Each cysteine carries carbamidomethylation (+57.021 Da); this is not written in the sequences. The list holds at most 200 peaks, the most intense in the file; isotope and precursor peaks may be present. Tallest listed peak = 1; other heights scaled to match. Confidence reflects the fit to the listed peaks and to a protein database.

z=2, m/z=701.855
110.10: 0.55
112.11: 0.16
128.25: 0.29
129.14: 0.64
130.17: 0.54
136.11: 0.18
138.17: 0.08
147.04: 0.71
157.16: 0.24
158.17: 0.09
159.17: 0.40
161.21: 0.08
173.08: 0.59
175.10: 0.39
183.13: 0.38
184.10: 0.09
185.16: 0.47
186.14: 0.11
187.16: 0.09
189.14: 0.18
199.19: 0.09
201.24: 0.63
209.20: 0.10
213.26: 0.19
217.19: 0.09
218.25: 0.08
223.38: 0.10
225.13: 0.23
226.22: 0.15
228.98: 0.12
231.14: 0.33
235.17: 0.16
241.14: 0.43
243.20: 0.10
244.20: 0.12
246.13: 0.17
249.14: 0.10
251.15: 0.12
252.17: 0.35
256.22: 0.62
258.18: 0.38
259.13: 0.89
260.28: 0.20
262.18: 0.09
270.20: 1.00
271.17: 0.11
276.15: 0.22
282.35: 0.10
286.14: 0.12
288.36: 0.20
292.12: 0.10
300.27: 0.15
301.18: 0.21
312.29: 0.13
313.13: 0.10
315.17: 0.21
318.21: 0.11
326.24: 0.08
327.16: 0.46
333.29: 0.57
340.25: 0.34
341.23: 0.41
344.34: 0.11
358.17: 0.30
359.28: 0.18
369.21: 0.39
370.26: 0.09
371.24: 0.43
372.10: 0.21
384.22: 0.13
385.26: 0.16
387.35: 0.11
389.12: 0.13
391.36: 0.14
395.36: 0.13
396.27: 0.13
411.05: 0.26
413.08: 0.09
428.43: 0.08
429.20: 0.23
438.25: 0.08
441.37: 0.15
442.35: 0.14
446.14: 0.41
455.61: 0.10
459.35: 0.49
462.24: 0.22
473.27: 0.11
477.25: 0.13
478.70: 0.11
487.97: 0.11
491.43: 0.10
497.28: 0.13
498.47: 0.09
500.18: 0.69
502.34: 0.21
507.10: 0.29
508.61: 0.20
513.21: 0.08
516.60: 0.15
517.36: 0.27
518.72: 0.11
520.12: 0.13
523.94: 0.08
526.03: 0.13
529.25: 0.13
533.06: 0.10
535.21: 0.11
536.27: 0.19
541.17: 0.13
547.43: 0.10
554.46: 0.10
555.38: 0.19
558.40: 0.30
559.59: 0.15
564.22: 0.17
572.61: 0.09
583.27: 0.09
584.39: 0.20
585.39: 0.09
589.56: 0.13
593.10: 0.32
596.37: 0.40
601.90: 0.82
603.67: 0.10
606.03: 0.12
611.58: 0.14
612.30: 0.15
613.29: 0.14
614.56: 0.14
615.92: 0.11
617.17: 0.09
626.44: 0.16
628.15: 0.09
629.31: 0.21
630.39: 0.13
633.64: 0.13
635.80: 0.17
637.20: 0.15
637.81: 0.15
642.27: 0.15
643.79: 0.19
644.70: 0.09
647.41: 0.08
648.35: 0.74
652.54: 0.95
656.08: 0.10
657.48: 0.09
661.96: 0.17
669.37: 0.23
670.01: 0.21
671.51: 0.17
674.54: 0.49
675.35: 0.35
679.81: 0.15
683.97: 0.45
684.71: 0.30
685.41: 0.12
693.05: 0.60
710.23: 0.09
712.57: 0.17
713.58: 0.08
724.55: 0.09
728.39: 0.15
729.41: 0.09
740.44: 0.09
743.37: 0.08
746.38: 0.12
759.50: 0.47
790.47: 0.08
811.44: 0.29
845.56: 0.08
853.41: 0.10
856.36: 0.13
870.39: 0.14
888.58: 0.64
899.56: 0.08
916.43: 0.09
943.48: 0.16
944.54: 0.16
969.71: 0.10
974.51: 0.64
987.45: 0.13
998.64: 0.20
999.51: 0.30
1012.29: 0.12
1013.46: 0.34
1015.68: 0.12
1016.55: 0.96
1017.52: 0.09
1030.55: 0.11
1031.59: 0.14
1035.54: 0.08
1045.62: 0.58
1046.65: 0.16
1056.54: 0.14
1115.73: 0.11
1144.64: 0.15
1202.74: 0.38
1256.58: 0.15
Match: VTSVQEM[Dioxidation]HAQIK, 0.90
Chemical formula: C58H99N17O21S
Theoretical neutral mass: 1401.6922 Da
Explained intensity: 23%
Bond coverage: 8 of 11
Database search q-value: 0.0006
Fragment assignments: y4 = 459.35 | y5 = 596.37 | y6 = 759.50 | y7 = 888.58 | y8 = 1016.55 | y10 = 1202.74 | y10++ = 601.90 | y11++ = 652.54 | b2 = 201.24 | b4 = 387.35 | b8 = 944.54 | b11 = 1256.58 | y1-H2O = 129.14 | y2-NH3 = 243.20 | y4-H2O = 441.37 | b3-H2O = 270.20 | a2 = 173.08 | y2 or a3 = 260.28 | p-H2O++ = 693.05 | H immonium = 110.10 | y8 13C = 1017.52

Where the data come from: The sample was taken from Salmonella phage SPN3US. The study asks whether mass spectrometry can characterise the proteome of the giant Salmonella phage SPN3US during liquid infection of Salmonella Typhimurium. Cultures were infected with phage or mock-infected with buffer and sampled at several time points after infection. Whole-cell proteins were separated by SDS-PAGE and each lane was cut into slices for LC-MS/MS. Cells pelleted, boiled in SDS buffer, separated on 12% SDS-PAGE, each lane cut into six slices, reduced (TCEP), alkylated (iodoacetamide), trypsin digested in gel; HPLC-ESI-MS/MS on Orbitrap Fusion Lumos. The sample: material: cells; medium: M9CA medium with glucose. Digested with trypsin. What were the spectra measured on? Orbitrap Fusion Lumos. Expect fragment mass errors of up to 0.5 m/z.